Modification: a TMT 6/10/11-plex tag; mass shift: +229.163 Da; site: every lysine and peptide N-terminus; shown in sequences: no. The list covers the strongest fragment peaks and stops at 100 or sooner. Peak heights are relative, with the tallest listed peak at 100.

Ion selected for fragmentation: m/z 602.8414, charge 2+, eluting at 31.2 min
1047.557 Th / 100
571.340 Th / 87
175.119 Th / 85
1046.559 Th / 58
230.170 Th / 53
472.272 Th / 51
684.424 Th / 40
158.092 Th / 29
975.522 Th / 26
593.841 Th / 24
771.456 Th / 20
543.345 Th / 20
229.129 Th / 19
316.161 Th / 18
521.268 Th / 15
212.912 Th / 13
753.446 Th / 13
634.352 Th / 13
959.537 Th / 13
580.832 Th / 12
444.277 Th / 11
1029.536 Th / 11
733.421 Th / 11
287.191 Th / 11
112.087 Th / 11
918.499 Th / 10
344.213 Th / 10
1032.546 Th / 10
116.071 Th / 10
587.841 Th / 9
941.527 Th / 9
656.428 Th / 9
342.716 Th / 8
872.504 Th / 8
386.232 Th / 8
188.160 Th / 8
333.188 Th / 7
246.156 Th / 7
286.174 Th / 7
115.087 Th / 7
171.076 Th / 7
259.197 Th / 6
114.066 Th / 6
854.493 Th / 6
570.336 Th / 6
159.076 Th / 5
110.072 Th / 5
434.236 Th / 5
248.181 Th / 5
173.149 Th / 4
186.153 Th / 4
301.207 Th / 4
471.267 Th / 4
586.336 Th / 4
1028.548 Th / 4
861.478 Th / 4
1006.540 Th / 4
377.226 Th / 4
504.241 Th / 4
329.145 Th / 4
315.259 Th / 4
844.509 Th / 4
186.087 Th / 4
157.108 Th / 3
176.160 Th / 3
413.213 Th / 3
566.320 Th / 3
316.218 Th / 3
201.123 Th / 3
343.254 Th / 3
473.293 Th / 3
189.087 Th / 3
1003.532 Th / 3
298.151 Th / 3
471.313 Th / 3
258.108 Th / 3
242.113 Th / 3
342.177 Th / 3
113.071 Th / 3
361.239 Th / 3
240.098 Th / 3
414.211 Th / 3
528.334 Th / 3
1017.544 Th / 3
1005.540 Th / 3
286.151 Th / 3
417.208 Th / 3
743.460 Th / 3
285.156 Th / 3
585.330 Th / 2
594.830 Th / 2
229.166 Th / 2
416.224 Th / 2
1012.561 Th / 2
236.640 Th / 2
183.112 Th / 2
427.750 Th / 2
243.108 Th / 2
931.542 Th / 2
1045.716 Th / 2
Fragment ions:
- 112.087: imm(R-NH3)
- 157.108: y1-H2O
- 158.092: y1-NH3
- 159.076: int. SA
- 171.076: int. ST-H2O
- 175.119: y1
- 183.112: int. IS-H2O
- 186.087: int. GQ
- 189.087: int. ST
- 201.123: int. IS
- 229.129: y2-NH3
- 230.170: cleaved tag
- 246.156: y2
- 259.197: a1
- 285.156: int. GQV
- 287.191: b1
- 316.161: y3-NH3
- 316.218: a2
- 333.188: y3
- 344.213: b2
- 416.224: y4-H2O
- 417.208: y4-NH3
- 434.236: y4
- 444.277: a3
- 472.272: b3
- 504.241: y5-NH3
- 521.268: y5
- 543.345: a4
- 571.340: b4
- 593.841: precursor-H2O++
- 634.352: y6
- 656.428: a5
- 684.424: b5
- 733.421: y7
- 743.460: a6
- 753.446: b6-H2O
- 771.456: b6
- 844.509: a7
- 854.493: b7-H2O
- 861.478: y8
- 872.504: b7
- 918.499: y9
- 931.542: a8
- 941.527: b8-H2O
- 959.537: b8
- 1012.561: b9-H2O
Ranking: {"GGQVISTSAR": "99%"}
Modified residues: only the fixed ones; Chemical formula: C47[13C]4H90N15[15N]O17; Calculated mass: 1203.6774 Da; Mass error: -7.6 ppm; Cleavages seen: 9 of 9; From protein: Titin (TTN, A0A5F5PKC5); Position in protein: 33491-33500; Precursor neutral mass: 1203.668 Da

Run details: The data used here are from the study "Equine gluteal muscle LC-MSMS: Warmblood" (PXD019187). In terms of species, the sample is from Equus caballus. The sample: strain: Warmblood; material: gluteus medius muscle; mixed groups: myofibrillar myopathy and control horses in one TMT10 set; extract: RIPA buffer protein extract, tryptic peptides. The sample was digested using trypsin. Acquisition instrument: Q Exactive HF.